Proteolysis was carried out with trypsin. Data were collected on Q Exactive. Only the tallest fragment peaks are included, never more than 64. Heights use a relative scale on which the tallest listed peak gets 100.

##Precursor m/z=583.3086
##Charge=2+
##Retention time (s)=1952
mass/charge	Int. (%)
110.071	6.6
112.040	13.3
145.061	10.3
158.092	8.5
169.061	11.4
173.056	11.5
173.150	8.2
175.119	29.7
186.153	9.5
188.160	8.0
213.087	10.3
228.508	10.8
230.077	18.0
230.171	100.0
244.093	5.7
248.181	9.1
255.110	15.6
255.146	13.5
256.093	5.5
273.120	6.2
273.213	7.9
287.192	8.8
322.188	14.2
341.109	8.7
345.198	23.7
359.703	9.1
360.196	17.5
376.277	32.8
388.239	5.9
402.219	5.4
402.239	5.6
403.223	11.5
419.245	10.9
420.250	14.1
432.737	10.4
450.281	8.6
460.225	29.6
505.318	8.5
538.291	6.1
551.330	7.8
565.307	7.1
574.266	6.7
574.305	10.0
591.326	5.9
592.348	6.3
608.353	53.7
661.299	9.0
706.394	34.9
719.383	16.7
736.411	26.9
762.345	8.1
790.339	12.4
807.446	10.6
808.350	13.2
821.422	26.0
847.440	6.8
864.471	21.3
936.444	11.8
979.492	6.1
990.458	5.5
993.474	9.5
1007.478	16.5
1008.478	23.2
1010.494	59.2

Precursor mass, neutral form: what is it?
Multiplying (m/z − 1.00728) by 2 gives a neutral mass of 1164.603 Da.

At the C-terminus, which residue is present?
It is lysine (K).

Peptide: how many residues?
Peptide length = 7 residues.

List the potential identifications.
[TMT6plex]-DDGGSEK[TMT6plex]
Confidence: 95%

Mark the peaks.
230.077 internal-DGG
230.171 intact tag
345.198 b1
376.277 y1
460.225 b2
505.318 y2
574.266 b4
574.305 precursor-H2O++
592.348 y3
661.299 b5
706.394 y5
762.345 a6
790.339 b6
821.422 y6